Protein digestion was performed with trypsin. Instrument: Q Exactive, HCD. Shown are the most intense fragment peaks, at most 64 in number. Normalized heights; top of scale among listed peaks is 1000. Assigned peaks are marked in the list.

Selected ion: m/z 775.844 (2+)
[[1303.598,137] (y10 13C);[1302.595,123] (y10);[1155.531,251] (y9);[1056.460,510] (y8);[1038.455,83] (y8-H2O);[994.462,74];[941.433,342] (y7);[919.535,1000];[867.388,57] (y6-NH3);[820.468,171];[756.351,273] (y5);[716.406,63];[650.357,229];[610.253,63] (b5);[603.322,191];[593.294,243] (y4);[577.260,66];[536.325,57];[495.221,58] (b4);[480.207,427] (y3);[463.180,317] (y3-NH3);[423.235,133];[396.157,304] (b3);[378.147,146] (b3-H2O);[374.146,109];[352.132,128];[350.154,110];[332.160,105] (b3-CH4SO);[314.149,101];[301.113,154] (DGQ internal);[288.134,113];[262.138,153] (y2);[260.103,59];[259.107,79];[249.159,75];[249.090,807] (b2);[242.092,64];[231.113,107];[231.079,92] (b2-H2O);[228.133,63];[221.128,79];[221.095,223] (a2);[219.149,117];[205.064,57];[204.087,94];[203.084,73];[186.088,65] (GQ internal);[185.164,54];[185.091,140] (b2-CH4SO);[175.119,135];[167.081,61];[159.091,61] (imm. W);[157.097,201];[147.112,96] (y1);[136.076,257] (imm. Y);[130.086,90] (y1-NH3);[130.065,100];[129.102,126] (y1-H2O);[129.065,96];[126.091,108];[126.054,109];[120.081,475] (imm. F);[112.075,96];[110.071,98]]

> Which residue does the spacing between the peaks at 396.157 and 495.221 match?
The separation is 99.064, consistent with valine (V) at residue mass 99.068.

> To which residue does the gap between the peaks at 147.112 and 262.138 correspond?
Measured gap 115.026 versus residue mass 115.027: a match to aspartate (D).

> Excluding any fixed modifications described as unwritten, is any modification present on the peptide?
Yes, this peptide carries oxidation on M1 and dioxidation on W10.

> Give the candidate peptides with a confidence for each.
M[Oxidation]TFVDGQYIW[Dioxidation]DK
Reliability: 90%

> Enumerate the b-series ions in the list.
b2, b3, b4 and b5.

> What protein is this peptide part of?
Larval serum protein 1 gamma chain (Lsp1gamma, P11997), residues 539 to 550.

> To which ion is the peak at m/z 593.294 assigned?
At m/z 593.294: y4, corresponding to the last 4 residues (IWDK), charge 1+.

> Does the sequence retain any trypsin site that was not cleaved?
Count: 0.